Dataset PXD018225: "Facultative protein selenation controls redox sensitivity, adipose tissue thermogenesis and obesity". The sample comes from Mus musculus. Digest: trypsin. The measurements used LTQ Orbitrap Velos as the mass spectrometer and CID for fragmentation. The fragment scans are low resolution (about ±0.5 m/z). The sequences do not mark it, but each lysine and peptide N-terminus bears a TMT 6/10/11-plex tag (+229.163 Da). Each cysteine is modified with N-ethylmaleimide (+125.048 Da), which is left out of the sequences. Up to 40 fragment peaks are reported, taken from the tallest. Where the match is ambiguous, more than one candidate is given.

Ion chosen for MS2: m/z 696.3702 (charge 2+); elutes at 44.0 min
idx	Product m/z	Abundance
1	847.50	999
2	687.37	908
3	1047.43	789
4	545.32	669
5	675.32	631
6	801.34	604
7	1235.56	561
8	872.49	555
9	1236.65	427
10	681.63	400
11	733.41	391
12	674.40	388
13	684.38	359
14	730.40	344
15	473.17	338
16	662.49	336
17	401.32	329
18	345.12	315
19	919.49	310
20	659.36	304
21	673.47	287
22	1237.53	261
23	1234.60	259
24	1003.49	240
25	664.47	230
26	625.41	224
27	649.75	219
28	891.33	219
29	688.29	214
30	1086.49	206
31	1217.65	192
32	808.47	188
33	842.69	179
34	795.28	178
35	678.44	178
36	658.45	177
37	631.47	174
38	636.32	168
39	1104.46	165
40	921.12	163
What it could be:
* DQWAAAMTLR	almost certain
Molecular formula: C58[13C]4H99N16[15N]O17S; Calculated monoisotopic mass: 1390.7230 Da; Mass error: +2.0 ppm; Explained intensity: 44%; Bond coverage: 9 of 9; Residues the ladder does not order: none
Fragment matches: b(1) 345.12 | b(2) 473.17 | a(3) 631.47 | b(3) 659.36 | y(6) 662.49 | precursor-H2O²⁺ 687.37 | b(4) 730.40 | y(7) 733.41 | b(5) 801.34 | b(6) 872.49 | y(8) 919.49 | b(7) 1003.49 | y(9) 1047.43 | b(8)-H2O 1086.49 | b(8) 1104.46 | b(9) 1217.65